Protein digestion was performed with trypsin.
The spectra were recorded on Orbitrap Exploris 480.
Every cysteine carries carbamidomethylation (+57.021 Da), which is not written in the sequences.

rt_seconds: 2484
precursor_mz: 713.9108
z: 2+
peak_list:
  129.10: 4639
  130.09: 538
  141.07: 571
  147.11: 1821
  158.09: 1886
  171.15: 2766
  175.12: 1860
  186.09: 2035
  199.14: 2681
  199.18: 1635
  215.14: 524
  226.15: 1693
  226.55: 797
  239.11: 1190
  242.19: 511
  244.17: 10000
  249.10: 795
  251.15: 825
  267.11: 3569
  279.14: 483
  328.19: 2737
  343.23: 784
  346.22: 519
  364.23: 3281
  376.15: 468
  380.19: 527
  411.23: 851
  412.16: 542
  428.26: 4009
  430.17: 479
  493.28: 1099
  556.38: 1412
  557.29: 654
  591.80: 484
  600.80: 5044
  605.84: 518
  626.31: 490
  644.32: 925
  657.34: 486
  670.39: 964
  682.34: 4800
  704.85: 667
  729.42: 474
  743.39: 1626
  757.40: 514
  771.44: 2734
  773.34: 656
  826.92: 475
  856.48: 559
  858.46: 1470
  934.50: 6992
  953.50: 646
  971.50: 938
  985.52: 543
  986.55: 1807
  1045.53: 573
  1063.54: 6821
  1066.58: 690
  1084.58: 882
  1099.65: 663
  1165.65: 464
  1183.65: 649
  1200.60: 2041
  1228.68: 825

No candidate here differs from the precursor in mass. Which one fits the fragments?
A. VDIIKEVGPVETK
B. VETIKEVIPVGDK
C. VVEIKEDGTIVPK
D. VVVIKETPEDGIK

VVEIKEDGTIVPK (C). Matching b and y ions: 6 for A, 2 for B, 13 for C and 4 for D.

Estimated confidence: near certain, 99%
Fragment matches:
129.10,y1-H2O
130.09,y1-NH3
147.11,y1
171.15,a2
199.14,b2
226.15,y2-H2O
244.17,y2
328.19,b3
343.23,y3
605.84,y11-H2O²⁺
729.42,y7
858.46,y8
953.50,b9-H2O
971.50,b9
986.55,y9
1066.58,b10-H2O
1084.58,b10
1099.65,y10
1165.65,b11-H2O
1183.65,b11
1228.68,y11